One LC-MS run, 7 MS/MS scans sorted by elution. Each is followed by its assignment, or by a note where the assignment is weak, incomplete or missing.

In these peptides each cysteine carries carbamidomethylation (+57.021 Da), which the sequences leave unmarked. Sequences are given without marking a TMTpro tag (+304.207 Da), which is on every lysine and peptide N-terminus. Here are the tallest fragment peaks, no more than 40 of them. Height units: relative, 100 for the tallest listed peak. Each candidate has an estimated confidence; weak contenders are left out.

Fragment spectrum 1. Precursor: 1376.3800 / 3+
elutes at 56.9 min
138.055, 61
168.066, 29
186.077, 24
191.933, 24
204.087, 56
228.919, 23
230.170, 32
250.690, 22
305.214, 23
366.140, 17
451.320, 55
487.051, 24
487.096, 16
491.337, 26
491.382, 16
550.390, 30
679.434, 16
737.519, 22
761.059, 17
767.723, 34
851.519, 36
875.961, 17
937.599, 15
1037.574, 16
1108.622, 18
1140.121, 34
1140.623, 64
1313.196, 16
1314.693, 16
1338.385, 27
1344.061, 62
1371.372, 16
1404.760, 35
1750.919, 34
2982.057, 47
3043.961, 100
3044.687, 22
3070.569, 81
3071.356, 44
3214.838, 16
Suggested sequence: KAEGAGTEEEGT[Phospho]PKESEPQAAADATEVK
Posterior probability: 0.80
Could also be: KAEGAGT[Phospho]EEEGTPKESEPQAAADATEVK 0.10
The doubt is over which residue is modified.
Assignments (top candidate): 1140.623 y16²⁺ 13C, 451.320 y1, 851.519 y5, 1404.760 y11, 1750.919 b12-H3PO4, 1140.121 y16²⁺, 550.390 y2, 305.214 intact tag, 737.519 b1, 1108.622 y8, 875.961 b12-H3PO4²⁺, 679.434 y3, 1037.574 y7, 1313.196 b17-H3PO4²⁺, 937.599 b3

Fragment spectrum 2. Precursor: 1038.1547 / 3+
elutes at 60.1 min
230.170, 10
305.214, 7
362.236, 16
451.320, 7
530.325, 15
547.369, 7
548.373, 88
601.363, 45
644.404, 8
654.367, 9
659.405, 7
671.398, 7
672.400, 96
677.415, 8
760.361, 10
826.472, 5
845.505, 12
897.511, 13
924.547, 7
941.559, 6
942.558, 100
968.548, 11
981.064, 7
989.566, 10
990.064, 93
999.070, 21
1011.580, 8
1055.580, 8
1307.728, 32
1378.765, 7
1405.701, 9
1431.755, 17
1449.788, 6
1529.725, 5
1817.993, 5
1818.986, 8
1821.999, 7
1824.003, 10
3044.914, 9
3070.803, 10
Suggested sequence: ES[Phospho]NSNQCVYAAHNSVVIDECK
Posterior probability: 0.30
Could also be: ESNS[Phospho]NQCVYAAHNSVVIDECK 0.20; ESNSNQCVY[Phospho]AAHNSVVIDECK 0.05
The doubt is over which residue is modified.
Assignments (top candidate): 451.320 y1, 305.214 intact tag

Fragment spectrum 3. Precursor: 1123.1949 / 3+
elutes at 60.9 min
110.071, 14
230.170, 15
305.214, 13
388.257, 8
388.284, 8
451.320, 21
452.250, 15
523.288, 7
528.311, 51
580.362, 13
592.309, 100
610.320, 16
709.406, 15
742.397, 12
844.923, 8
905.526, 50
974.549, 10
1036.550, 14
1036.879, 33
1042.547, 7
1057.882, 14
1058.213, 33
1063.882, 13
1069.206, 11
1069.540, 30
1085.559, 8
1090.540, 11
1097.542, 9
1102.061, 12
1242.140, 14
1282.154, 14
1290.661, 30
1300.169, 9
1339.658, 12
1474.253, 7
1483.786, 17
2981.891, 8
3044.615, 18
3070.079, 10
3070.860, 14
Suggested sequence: M[Oxidation]AS[Phospho]PPPSGPPSAAHTPFHQS[Phospho]PVEEK
Posterior probability: 0.85
Assignments: 592.309 b3-H3PO4, 905.526 y5, 1290.661 y22-H3PO4²⁺, 451.320 y1, 1483.786 y10-H3PO4, 709.406 y3, 452.250 b1, 110.071 imm(H), 1242.140 y21-H3PO4²⁺, 305.214 intact tag, 580.362 y2, 1339.658 y22²⁺, 742.397 y10-H3PO4²⁺, 1090.540 precursor-H3PO4³⁺, 974.549 y6-H3PO4, 844.923 b15-H3PO4²⁺, 523.288 b2

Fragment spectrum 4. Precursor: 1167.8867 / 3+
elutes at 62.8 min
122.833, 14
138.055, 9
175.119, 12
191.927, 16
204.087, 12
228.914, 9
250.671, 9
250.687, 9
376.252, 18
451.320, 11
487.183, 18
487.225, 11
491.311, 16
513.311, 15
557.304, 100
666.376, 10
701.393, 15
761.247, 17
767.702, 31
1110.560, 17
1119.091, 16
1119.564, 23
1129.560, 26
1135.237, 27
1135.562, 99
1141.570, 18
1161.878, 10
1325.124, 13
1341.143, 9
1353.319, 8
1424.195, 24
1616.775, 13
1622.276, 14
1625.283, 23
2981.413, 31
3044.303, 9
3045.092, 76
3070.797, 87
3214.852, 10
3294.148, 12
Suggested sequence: AHTSPSSSSSSSSSSGFAEPLEIRPS[Phospho]PPTSR
Posterior probability: 0.90
Assignments: 557.304 y5, 1135.562 precursor-H3PO4³⁺ 13C, 1135.237 precursor-H3PO4³⁺, 1129.560 y22-H3PO4²⁺, 1424.195 b26-H3PO4²⁺, 376.252 b1, 701.393 b4, 513.311 b2, 175.119 y1, 1161.878 precursor-H2O³⁺, 666.376 y12-H3PO4²⁺, 1341.143 b24²⁺

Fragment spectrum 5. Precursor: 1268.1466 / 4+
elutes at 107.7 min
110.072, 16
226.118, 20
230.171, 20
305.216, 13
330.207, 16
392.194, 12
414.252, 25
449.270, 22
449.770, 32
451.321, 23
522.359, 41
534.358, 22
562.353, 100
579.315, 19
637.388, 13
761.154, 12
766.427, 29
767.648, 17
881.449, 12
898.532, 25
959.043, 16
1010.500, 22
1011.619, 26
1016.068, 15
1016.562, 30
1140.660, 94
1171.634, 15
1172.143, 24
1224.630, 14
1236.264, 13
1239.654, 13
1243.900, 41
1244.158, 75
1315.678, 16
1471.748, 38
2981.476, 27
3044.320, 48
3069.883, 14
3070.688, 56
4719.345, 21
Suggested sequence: GSLPPAALEPQTTVIHNPVDGIKES[Phospho]SDSTNTTIEDEDAK
Posterior probability: 0.25
Could also be: GSLPPAALEPQTTVIHNPVDGIKESS[Phospho]DSTNTTIEDEDAK 0.25; GSLPPAALEPQTTVIHNPVDGIKESSDS[Phospho]TNTTIEDEDAK 0.25; GSLPPAALEPQTTVIHNPVDGIKESSDST[Phospho]NTTIEDEDAK 0.10
The doubt is over which residue is modified.
Assignments (top candidate): 562.353 b3, 1140.660 b9, 522.359 y2, 1016.562 b17²⁺ 13C, 766.427 y4, 1011.619 b8, 898.532 b7, 1172.143 b20²⁺ 13C, 451.321 y1, 449.270 b2, 1010.500 y6, 534.358 a3, 226.118 int(PQ), 579.315 int(PPAALE), 959.043 b16²⁺, 1315.678 y19-H3PO4²⁺, 110.072 imm(H), 1016.068 b17²⁺, 1171.634 b20²⁺, 1224.630 y8, 637.388 y3, 305.216 intact tag, 881.449 y5

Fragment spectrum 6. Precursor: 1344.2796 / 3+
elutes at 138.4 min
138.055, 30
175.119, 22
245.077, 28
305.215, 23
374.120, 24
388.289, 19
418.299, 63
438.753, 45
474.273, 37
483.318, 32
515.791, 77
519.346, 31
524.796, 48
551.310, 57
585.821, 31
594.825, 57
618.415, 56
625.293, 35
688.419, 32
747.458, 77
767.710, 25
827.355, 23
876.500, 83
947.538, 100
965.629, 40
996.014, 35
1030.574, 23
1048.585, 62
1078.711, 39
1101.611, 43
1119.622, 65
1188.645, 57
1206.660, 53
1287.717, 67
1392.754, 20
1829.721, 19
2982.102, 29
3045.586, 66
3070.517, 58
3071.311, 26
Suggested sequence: LTVEEATASVSEGGGLQGISMKDS[Phospho]DEEDEEDD
Posterior probability: 0.55
Could also be: LTVEEATASVSEGGGLQGIS[Phospho]MKDSDEEDEEDD 0.30
The doubt is over which residue is modified.
Assignments (top candidate): 947.538 b6, 876.500 b5, 747.458 b4, 1287.717 b10-H2O, 1119.622 b8, 418.299 b1, 1048.585 b7, 1188.645 b9-H2O, 618.415 b3, 1206.660 b9, 1101.611 b8-H2O, 519.346 b2, 245.077 int(DE), 374.120 int(DEE), 1030.574 b7-H2O, 305.215 intact tag, 1392.754 b11, 1829.721 y13-H3PO4

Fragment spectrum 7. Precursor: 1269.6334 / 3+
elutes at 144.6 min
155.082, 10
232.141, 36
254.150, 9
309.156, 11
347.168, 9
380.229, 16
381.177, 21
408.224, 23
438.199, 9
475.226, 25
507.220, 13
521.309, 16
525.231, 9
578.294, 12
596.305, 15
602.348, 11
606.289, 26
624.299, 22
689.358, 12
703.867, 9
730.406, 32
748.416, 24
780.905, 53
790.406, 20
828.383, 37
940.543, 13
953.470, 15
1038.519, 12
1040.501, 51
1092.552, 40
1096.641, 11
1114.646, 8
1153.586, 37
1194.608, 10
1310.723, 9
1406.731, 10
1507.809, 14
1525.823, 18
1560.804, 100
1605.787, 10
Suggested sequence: S[Phospho]LDGAPIGVVDQSPPGEGSVPGPGVISYTTIQDGR
Posterior probability: 0.90
Assignments: 1560.804 y15, 780.905 y15²⁺, 1040.501 y9, 1092.552 y22²⁺, 828.383 b5, 1153.586 y10, 232.141 y2, 730.406 b5-H3PO4, 475.226 y4, 408.224 int(PGPGV), 381.177 int(PPGE), 790.406 y7, 1525.823 b13-H3PO4, 521.309 int(PGPGVI), 953.470 y8, 940.543 b7-H3PO4, 689.358 y6, 1038.519 b7, 1096.641 b9-H3PO4, 309.156 int(PGPG), 602.348 b3-H3PO4, 155.082 int(PG), 1194.608 b9, 1605.787 b13-H2O, 1406.731 y13, 347.168 y3, 703.867 y13²⁺, 525.231 int(PPGEGS), 254.150 int(VPG), 438.199 int(PPGEG), 1310.723 b11-H3PO4

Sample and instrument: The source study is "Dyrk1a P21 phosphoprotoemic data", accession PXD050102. The sample comes from Mus musculus. Sample details: material: whole brain; time: postnatal day 21; extract: phosphopeptide immunoaffinity enrichment. Digestion protease: trypsin. Spectra were recorded on Orbitrap Fusion using HCD fragmentation.